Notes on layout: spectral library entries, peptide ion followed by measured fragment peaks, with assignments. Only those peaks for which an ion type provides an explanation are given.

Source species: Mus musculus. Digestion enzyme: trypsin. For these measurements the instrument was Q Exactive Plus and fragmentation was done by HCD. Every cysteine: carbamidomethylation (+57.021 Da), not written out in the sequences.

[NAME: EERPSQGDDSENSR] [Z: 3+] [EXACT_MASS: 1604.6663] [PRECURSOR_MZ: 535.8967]
# mz	Height	Ion
175.1187	14.99	y1
262.1515	29.04	y2
376.1963	74.02	y3
397.1825	62.13	b3-H2O
415.1947	16.96	b3
487.2273	21.80	y4-H2O
505.2382	58.84	y4
581.2711	57.16	b5-H2O
592.2673	100.00	y5
707.2985	77.52	y6
709.3240	20.24	b6-H2O
727.3286	13.01	b6
767.3398	15.43	b7-NH3
822.3195	19.02	y7
861.3282	13.20	y8-H2O
879.3429	56.66	y8
Estimated confidence: 99%

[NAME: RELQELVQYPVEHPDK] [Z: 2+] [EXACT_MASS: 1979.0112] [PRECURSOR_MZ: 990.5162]
# mz	Height	Ion
136.0755	12.62	immonium Y
147.1125	15.08	y1
169.1330	4.62	internal PV-CO
197.1277	6.38	internal PV
213.0867	10.19	internal PD
235.1196	10.13	internal HP
262.1385	16.20	y2
267.1084	7.22	internal EH
326.1701	11.63	internal PVE
341.1811	7.61	y3-H2O
359.1917	95.62	y3
463.2296	11.79	internal PVEH
478.2395	20.15	y4-H2O
496.2505	25.03	y4
580.3078	7.44	b9^2
625.2930	9.83	y5
656.3383	11.60	b5
769.4171	10.44	b6
811.4190	35.80	b13^2
821.4143	28.53	y7
868.4897	24.37	b7
917.4584	28.88	b15^2
981.5065	16.93	precursor-H2O^2
982.0058	33.08	precursor-NH3^2
984.4810	9.58	y8
996.5477	29.32	b8
1095.5118	5.07	y9-NH3
1112.5443	5.66	y9
1131.6139	22.95	a9
1142.5884	5.22	b9-NH3
1159.6099	50.59	b9
1327.7401	13.56	a11
1355.7323	23.26	b11
1456.7809	20.15	a12
1467.7372	8.01	b12-NH3
1484.7731	100.00	b12
1593.8293	18.21	a13
1604.8108	4.96	b13-NH3
1621.8318	69.36	b13
Estimated confidence: 99%

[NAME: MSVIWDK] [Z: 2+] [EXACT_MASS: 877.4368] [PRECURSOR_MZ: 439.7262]
# mz	Height	Ion
72.0813	39.99	immonium V
84.0811	17.74	immonium K-NH3
86.0968	100.00	immonium L/I
104.0530	84.42	immonium M
129.1021	19.17	y1-H2O
130.0860	10.39	y1-NH3
147.1125	22.63	y1
159.0914	19.81	immonium W
159.1115	6.93	internal SV-CO
185.1648	7.92	internal VI-CO
187.1075	10.00	internal SV
191.0844	21.40	a2
201.0688	7.20	b2-H2O
213.1592	4.18	internal VI
219.0789	12.87	b2
262.1388	23.91	y2
300.1366	5.73	b3-H2O
415.1960	5.02	internal IWD
448.2182	37.04	y3
561.3028	17.43	y4
660.3708	9.63	y5
747.3990	15.67	y6
Estimated confidence: 99%

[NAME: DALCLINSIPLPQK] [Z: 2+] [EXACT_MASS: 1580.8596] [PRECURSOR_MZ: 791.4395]
# mz	Height	Ion
129.1024	15.32	y1-H2O
130.0863	15.39	y1-NH3
133.0432	13.24	immonium C(cam)
147.1123	19.92	y1
187.0708	21.64	b2
300.1558	23.68	b3
339.2038	11.22	internal LPQ
372.2240	100.00	y3
387.2043	9.51	internal LCL
460.1858	14.70	b4
573.2658	11.93	b5
582.3604	68.51	y5
896.5198	22.95	y8
1009.6060	21.13	y9
1122.6871	9.04	y10
Estimated confidence: 99%